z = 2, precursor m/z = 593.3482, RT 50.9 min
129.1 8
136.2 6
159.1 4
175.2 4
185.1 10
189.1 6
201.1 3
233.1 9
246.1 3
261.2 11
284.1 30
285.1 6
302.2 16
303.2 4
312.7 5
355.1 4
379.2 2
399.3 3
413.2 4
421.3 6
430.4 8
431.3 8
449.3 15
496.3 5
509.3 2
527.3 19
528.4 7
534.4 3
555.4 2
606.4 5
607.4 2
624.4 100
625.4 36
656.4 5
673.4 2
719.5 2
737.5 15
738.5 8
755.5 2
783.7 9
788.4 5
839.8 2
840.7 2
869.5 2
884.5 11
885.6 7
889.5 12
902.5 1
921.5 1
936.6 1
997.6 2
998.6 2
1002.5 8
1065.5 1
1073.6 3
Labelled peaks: 246.1 is y(2) +VK; 430.4 is y(4) +PS; 527.3 is y(5) +P; 624.4 is y(6) +P; 312.7 is y(6)++; 737.5 is y(7) +I; 884.5 is y(8) +F; 997.6 is y(9) +I; 189.1 is b(2) +ST; 302.2 is b(3) +I; 449.3 is b(4) +F; 129.1 is y(1)-H2O; 413.2 is y(4)-NH3; 509.3 is y(5)-H2O; 606.4 is y(6)-H2O; 719.5 is y(7)-H2O; 284.1 is b(3)-H2O; 431.3 is b(4)-H2O; 421.3 is a(4); 534.4 is a(5); 528.4 is y(5) isotope; 625.4 is y(6) isotope; 885.6 is y(8) isotope
Sequences that fit:
1) STIFIPPPSVK 99%
Modifications: none
Chemical formula: C57H92N12O15
Theoretical neutral mass: 1184.6805 Da
Mass error: +1.1 ppm
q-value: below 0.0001
Source protein: Protein ITPRID2 (Itprid2, Q922B9)
Position in protein: 797-807
Organism: Mus musculus
Measured neutral mass: 1184.682 Da

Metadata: Biological source: Mus musculus. Sample conditions: strain: TX1072 female embryonic stem cell line or derived clone; material: embryonic stem cell nuclear extract; extract: anti-FLAG immunoprecipitation, on-bead digest. Proteins were proteolysed with trypsin. These are HCD spectra acquired on Orbitrap Fusion. Fragment m/z values are accurate only to about 0.5.